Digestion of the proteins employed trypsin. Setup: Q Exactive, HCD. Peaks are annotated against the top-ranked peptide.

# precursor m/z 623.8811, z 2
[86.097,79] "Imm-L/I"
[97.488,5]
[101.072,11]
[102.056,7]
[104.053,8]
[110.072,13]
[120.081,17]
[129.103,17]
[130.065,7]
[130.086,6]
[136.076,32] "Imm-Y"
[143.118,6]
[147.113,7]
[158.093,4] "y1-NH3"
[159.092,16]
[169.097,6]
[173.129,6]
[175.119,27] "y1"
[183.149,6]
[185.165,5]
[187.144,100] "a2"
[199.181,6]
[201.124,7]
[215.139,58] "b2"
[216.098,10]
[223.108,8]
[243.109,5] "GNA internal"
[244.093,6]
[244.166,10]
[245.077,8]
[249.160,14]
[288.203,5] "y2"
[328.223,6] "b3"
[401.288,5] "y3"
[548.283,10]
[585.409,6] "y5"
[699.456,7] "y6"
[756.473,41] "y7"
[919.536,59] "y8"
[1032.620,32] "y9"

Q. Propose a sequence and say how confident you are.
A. TLLYGNAILLR, very strong

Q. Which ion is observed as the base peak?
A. The ion at m/z 187.144 is a2, corresponding to the first 2 residues (TL), charge 1+, minus CO.

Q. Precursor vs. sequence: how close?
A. By calculation the m/z is 623.8795, which means an error of +2.5 ppm.